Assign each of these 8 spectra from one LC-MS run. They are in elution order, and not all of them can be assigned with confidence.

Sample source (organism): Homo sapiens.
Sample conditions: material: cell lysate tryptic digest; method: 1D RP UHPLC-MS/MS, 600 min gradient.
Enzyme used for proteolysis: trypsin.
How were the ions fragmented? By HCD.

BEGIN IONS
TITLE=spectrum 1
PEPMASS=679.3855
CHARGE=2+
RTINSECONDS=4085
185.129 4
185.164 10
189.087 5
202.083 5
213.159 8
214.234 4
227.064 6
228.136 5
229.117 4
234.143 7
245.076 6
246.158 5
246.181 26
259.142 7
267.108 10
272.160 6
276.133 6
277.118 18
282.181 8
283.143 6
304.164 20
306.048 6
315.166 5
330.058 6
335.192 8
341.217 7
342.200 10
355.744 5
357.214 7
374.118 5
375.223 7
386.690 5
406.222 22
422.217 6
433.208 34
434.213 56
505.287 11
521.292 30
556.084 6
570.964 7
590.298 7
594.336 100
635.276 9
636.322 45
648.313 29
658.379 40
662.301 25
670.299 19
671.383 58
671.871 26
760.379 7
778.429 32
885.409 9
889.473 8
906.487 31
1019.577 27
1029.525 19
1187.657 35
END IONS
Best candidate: (+42.01)-KPALQSSVVATSK 99%
Explained intensity: 31% | Residues the ladder does not order: P2-A3, S6-V9, S12-K13
Assigned peaks:
y2+ 234.143
y3+ 335.192
y4+ 406.222
y8+ 778.429
y9+ 906.487
y10+ 1019.577
y12+ 1187.657
y12++ 594.336
y9-NH3+ 889.473
int(VAT) 272.160
int(PAL) 282.181
int(SVVA) 357.214

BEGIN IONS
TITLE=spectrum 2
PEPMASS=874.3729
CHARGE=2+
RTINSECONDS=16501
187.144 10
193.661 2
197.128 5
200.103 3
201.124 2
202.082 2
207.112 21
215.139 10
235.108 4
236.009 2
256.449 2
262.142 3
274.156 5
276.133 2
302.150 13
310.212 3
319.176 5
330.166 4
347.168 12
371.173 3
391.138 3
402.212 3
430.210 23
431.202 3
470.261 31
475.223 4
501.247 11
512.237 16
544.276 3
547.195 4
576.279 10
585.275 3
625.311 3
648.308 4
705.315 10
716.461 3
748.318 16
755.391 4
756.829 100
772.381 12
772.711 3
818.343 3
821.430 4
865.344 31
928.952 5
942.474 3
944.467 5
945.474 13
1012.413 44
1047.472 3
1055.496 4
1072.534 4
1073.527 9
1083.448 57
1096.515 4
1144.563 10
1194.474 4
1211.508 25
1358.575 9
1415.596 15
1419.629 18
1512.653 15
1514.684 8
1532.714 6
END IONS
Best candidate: SFPGFQAFC(+57.02)ETQGDR selected as M+1 90%
Explained intensity: 62% | Residues the ladder does not order: S1-F2, E10-T11, G13-R15
Assigned peaks:
y3+ 347.168
y4+ 475.223
y6+ 705.315
y7+ 865.344
y8+ 1012.413
y9+ 1083.448
y10+ 1211.508
y11+ 1358.575
y12+ 1415.596
y13+ 1512.653
y13++ 756.829
b2+ 235.108
y10-NH3+ 1194.474
y13-NH3++ 748.318
b4-H2O+ 371.173
a2+ 207.112
int(QA) 200.103
int(FQ) 276.133
int(FPG) 302.150
int(PGFQ) 430.210
int(PGFQA) 501.247
Further peaks fit a co-eluting peptide: ITLDC(+57.02)AQATFISYDK, 2+, precursor 873.42. Ions: b2+ 215.139, y4+ 512.237, y6+ 772.381, y8+ 944.467, y9+ 1072.534

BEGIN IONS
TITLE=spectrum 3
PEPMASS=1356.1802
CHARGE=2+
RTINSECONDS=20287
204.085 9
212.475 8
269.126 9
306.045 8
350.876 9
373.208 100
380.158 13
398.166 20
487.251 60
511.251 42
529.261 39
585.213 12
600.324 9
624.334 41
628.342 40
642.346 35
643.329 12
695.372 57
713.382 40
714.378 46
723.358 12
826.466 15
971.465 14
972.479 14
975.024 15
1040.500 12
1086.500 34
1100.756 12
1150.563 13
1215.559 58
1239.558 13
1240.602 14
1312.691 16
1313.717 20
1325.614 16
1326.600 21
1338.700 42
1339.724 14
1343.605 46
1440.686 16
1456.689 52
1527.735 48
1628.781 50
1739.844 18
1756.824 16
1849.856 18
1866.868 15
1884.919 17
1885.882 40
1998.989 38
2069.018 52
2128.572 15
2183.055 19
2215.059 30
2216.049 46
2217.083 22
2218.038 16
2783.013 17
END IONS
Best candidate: EAGSALLALQQTALQEDQENINPEK selected as M+1 80% / EAGSALLALQ(+0.98)QTALQEDQENINPEK 10%
Either deamidation, or the instrument picked a heavier isotope.
Assigned peaks (top candidate):
y3+ 373.208
y4+ 487.251
y6+ 714.378
y9+ 1086.500
y10+ 1215.559
y11+ 1343.605
y12+ 1456.689
y13+ 1527.735
y14+ 1628.781
y15+ 1756.824
y18+ 2069.018
b6+ 529.261
b7+ 642.346
b8+ 713.382
b9+ 826.466
y16-H2O+ 1866.868
b5-H2O+ 398.166
b6-H2O+ 511.251
b7-H2O+ 624.334
b8-H2O+ 695.372

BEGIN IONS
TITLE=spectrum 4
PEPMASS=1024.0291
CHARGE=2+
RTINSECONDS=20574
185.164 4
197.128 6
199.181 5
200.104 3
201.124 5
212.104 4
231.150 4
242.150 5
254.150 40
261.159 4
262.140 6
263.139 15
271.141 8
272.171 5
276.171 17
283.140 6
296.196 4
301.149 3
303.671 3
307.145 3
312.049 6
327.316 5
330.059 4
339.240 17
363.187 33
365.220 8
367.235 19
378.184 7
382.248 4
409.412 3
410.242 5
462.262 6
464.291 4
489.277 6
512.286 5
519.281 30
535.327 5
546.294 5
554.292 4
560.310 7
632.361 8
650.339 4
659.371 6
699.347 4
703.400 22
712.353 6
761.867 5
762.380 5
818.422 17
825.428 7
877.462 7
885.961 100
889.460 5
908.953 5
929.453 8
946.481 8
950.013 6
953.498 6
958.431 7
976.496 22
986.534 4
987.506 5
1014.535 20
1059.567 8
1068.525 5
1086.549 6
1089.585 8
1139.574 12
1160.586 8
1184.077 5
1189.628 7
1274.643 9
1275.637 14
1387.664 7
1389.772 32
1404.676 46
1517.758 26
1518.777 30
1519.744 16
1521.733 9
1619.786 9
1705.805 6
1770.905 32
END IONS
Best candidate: FKPGVISEELQDALGVTDK selected as M+1 90%
Explained intensity: 54% | Residues the ladder does not order: P3-V5, S7-E9, D18-K19
Assigned peaks:
y2+ 262.140
y3+ 363.187
y4+ 462.262
y5+ 519.281
y6+ 632.361
y7+ 703.400
y8+ 818.422
y9+ 946.481
y10+ 1059.567
y13+ 1404.676
y14+ 1517.758
y17+ 1770.905
y17++ 885.961
y18++ 950.013
b2+ 276.171
b9+ 987.506
y9-NH3+ 929.453
y13-NH3+ 1387.664
y17-NH3++ 877.462
b5-NH3+ 512.286
b13-NH3++ 699.347
precursor-H2O++ 1014.535
int(IS) 201.124
int(LQ) 242.150
int(PGV) 254.150
int(PGVI) 367.235
int(KPGV) 382.248

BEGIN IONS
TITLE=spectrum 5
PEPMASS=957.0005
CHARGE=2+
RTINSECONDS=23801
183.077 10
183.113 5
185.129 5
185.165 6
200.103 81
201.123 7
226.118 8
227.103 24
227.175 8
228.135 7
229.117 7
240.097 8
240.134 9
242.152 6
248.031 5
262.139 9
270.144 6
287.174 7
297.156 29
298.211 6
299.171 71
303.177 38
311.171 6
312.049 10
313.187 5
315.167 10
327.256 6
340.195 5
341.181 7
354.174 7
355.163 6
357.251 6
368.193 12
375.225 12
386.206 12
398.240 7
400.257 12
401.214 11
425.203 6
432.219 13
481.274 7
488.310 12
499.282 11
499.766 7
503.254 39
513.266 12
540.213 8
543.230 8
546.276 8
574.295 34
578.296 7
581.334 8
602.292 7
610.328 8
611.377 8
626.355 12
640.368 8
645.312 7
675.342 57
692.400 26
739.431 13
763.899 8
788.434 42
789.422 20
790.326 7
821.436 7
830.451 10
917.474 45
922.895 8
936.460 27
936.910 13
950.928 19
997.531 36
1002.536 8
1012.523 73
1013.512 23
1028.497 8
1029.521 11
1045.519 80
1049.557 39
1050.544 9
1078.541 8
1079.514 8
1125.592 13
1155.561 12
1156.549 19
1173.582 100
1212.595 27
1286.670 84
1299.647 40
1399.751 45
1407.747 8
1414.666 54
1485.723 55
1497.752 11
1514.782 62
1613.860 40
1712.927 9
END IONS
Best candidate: AQVVDLLQQELTAAEQR selected as M+1 90%
Explained intensity: 52% | Residues the ladder does not order: A1-Q2, Q16-R17
Assigned peaks:
y2+ 303.177
y3+ 432.219
y4+ 503.254
y5+ 574.295
y6+ 675.342
y7+ 788.434
y8+ 917.474
y9+ 1045.519
y10+ 1173.582
y11+ 1286.670
y12+ 1399.751
y13+ 1514.782
y14+ 1613.860
y15+ 1712.927
b2+ 200.103
b3+ 299.171
b4+ 398.240
b5+ 513.266
b6+ 626.355
b7+ 739.431
y9-NH3+ 1028.497
y10-H2O+ 1155.561
y10-NH3+ 1156.549
y10-H2O++ 578.296
y13-NH3+ 1497.752
b2-NH3+ 183.077
int(DL-CO) 201.123
int(LL) 227.175
int(QV) 228.135
int(DL) 229.117
int(LQ) 242.152

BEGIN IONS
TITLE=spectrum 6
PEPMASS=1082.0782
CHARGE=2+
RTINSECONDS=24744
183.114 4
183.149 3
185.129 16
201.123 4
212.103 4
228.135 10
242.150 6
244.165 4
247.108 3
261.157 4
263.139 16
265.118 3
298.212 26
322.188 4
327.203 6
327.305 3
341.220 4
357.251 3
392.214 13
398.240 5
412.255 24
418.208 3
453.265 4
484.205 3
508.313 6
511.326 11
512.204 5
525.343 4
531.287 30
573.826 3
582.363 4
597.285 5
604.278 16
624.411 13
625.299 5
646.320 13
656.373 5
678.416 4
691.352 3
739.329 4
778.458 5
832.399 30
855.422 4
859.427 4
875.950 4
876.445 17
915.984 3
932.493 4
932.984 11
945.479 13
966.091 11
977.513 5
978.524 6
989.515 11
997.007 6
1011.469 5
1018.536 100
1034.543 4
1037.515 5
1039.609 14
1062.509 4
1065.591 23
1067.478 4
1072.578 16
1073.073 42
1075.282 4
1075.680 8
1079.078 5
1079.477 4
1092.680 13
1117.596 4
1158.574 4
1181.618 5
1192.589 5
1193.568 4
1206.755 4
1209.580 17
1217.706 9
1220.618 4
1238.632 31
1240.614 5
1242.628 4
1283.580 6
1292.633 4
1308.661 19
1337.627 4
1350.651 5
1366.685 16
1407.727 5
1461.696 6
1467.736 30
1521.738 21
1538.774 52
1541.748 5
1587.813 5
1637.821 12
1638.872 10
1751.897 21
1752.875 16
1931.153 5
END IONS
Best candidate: LALLNVATQGVHLWDLQDR selected as M+1 90%
Explained intensity: 50% | Residues the ladder does not order: L1-A2, V11-H12, Q17-R19
Assigned peaks:
y3+ 418.208
y4+ 531.287
y5+ 646.320
y6+ 832.399
y7+ 945.479
y9+ 1181.618
y10+ 1238.632
y11+ 1366.685
y12+ 1467.736
y13+ 1538.774
y14+ 1637.821
y15+ 1751.897
y15++ 876.445
y16++ 932.984
y17++ 989.515
b2+ 185.129
b3+ 298.212
b5+ 525.343
b6+ 624.411
b12+ 1217.706
y10-H2O+ 1220.618
y13-NH3+ 1521.738
b5-NH3+ 508.313
b7-NH3+ 678.416
precursor-H2O++ 1072.578
precursor-NH3++ 1073.073
int(LN) 228.135
int(LQ) 242.150
int(LNV) 327.203
int(LLN) 341.220
int(LNVA) 398.240
int(ALLN) 412.255

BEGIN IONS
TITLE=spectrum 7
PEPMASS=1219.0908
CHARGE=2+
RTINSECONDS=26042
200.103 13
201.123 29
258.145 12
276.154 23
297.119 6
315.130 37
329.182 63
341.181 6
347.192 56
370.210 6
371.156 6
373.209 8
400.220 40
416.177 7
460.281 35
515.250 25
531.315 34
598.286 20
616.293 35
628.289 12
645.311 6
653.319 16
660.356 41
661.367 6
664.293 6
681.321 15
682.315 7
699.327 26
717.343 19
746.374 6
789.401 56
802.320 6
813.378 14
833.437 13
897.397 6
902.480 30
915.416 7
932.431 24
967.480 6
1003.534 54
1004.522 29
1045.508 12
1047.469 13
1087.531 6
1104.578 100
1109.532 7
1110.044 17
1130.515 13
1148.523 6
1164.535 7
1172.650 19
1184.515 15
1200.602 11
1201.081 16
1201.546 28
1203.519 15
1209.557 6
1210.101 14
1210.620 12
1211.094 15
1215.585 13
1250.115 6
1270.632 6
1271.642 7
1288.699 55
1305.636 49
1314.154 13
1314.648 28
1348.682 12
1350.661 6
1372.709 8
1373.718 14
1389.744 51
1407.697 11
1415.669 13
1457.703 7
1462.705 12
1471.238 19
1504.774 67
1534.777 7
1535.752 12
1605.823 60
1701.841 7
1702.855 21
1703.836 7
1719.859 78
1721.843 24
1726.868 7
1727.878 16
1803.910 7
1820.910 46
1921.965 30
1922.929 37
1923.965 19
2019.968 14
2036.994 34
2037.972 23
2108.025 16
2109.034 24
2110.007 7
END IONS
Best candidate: SLQADTTNTDTALTTLEEALAEK selected as M+1 90%
Explained intensity: 69% | Residues the ladder does not order: S1-L2, A12-L13, E22-K23
Assigned peaks:
y2+ 276.154
y3+ 347.192
y4+ 460.281
y5+ 531.315
y6+ 660.356
y7+ 789.401
y8+ 902.480
y9+ 1003.534
y10+ 1104.578
y12+ 1288.699
y13+ 1389.744
y14+ 1504.774
y15+ 1605.823
y16+ 1719.859
y17+ 1820.910
y18+ 1921.965
y19+ 2036.994
y20+ 2108.025
b2+ 201.123
b3+ 329.182
b4+ 400.220
b5+ 515.250
b6+ 616.293
b7+ 717.343
b9+ 932.431
b10+ 1047.469
b11+ 1148.523
y2-H2O+ 258.145
y13-NH3+ 1372.709
y16-H2O+ 1701.841
y16-NH3+ 1702.855
y17-NH3+ 1803.910
y19-NH3+ 2019.968
y20-H2O++ 1045.508
y21-H2O++ 1109.532
y21-NH3++ 1110.044
b6-H2O+ 598.286
b7-H2O+ 699.327
b8-H2O+ 813.378
b9-NH3+ 915.416
b12-H2O+ 1201.546
b14-H2O+ 1415.669
precursor-NH3++ 1210.101
int(QA) 200.103
int(QAD) 315.130
int(QADT) 416.177
y13-NH3+ M+1 1373.718
y20+ M+1 2109.034

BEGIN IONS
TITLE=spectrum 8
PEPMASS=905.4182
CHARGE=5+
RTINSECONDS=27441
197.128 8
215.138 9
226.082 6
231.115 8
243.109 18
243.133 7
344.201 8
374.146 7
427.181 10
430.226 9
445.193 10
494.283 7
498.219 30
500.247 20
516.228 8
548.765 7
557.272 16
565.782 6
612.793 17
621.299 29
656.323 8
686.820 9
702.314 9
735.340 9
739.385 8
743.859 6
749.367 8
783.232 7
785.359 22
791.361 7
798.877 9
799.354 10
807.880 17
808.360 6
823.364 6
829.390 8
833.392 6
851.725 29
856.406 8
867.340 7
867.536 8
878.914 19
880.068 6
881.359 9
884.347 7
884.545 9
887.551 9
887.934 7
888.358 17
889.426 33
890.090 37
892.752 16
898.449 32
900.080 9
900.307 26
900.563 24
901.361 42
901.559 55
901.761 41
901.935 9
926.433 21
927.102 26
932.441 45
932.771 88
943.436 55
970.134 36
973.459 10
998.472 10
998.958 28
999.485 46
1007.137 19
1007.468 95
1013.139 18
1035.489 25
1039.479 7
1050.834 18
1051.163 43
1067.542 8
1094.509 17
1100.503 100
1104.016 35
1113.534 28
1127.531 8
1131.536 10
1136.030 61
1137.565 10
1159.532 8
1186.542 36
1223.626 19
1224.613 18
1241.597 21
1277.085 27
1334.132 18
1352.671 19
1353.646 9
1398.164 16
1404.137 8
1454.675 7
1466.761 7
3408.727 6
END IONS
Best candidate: C(+57.02)LRPEELTNQMNQIEISMQHEQLEESFQELVEDYRR selected as M+1 60% / C(+57.02)LRPEELTNQMN(+0.98)QIEISMQHEQLEESFQELVEDYRR 15% / C(+57.02)LRPEELTNQMNQ(+0.98)IEISMQHEQLEESFQELVEDYRR 10%
Assigned peaks (top candidate):
y3+ 494.283
y16++ 1035.489
y17++ 1104.016
y20++ 1277.085
y20+++ 851.725
y21+++ 889.426
y22++ 1398.164
y22+++ 932.441
y23++ 1454.675
y23+++ 970.134
y25+++ 1050.834
b3+ 430.226
b5+ 656.323
b6+ 785.359
b7+ 898.449
b8+ 999.485
b8++ 500.247
b9+ 1113.534
b9++ 557.272
b10+ 1241.597
b10++ 621.299
b11++ 686.820
b13++ 807.880
b18++ 1094.509
y18-NH3++ 1159.532
b9-NH3++ 548.765
b10-NH3++ 612.793
b12-NH3++ 735.340
b13-H2O++ 798.877
b13-NH3++ 799.354
int(NQM) 374.146
y22+++ M+1 932.771
y25+++ M+1 1051.163